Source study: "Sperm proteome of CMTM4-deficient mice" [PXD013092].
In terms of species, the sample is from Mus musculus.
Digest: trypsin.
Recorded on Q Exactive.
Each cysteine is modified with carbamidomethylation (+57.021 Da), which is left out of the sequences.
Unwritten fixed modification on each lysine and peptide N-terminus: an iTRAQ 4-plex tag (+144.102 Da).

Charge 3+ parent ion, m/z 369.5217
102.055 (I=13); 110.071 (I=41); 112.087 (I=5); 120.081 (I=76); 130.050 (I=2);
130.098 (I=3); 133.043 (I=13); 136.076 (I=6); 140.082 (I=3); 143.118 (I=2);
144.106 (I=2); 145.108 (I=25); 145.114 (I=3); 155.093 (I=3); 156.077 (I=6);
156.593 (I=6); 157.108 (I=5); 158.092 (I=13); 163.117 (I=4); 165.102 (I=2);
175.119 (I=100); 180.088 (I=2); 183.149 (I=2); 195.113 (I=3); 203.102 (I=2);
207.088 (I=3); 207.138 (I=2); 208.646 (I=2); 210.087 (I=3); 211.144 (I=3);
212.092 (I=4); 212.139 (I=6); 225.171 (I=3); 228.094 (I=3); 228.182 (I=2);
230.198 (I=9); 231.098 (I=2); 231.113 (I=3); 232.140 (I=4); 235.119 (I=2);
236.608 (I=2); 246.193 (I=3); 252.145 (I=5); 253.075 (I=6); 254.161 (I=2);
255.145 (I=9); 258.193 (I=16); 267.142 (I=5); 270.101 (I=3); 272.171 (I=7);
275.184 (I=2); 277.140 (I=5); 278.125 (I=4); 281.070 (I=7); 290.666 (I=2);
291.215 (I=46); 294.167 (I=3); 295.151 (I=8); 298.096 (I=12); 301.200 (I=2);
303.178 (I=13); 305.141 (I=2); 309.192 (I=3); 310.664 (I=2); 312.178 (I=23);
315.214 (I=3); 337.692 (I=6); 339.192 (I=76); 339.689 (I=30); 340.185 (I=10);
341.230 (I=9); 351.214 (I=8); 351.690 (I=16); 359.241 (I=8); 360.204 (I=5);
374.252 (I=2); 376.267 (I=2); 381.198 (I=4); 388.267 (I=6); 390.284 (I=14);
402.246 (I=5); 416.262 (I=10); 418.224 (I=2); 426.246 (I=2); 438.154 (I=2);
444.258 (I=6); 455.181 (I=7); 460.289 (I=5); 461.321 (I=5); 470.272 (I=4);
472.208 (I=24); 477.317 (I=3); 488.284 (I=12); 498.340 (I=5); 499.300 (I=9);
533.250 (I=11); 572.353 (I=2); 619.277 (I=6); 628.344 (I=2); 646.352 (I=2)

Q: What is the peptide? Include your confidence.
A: ITEFCHR
Probability correct: 0.99

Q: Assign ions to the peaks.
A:
102.06,immonium E
110.07,immonium H
112.09,immonium R-17
120.08,immonium F
133.04,immonium C(cam)
145.11,cleaved tag
156.59,y2^2+
157.11,y1-18
158.09,y1-17
175.12,y1
203.10,int TE-28
228.09,y3-17^2+
230.20,a1
231.10,int TE
236.61,y3^2+
258.19,b1
270.10,int CH-28
294.17,y2-18
295.15,y2-17
298.10,int CH
312.18,y2
341.23,b2-18
359.24,b2
455.18,y3-17
460.29,a3
470.27,b3-18
472.21,y3
488.28,b3
619.28,y4

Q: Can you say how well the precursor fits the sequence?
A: Calculation gives m/z 369.5226, hence an error of -2.5 ppm.

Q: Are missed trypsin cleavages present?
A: No missed sites.